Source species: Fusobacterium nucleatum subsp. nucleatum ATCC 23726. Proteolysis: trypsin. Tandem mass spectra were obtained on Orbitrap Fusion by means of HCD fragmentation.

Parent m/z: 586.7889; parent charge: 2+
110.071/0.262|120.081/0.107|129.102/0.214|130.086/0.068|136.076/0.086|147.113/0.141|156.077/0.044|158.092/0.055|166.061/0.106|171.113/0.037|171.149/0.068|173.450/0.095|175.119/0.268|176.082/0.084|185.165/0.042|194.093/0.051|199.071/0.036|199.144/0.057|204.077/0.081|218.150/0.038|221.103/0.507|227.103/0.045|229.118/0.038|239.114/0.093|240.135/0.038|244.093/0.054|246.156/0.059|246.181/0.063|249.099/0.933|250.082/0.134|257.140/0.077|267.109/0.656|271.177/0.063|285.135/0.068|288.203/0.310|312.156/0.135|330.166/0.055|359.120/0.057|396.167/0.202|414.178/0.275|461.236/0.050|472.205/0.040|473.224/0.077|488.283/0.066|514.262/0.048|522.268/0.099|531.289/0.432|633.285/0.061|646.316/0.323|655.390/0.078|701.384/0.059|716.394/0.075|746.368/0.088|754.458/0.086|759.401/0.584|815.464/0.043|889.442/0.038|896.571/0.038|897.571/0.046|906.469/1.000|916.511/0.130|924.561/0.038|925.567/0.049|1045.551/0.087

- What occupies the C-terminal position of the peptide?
  Arginine [R].

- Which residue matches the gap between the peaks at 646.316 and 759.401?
  The match is leucine or isoleucine (L/I): gap 113.085, residue mass 113.084.

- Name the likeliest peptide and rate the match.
  EHFLDNELR (secure)

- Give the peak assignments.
  Imm-H (110.071); Imm-F (120.081); y1-NH3 (158.092); y1 (175.119); int. LD (229.118); a2 (239.114); int. NE (244.093); b2-H2O (249.099); y4-H2O++ (257.140); b2 (267.109); y2-NH3 (271.177); int. HF (285.135); y2 (288.203); int. DNE (359.120); b3-H2O (396.167); b3 (414.178); int. LDNE (472.205); y4-NH3 (514.262); y8++ (522.268); y4 (531.289); y5 (646.316); y6 (759.401); y7-NH3 (889.442); y7 (906.469)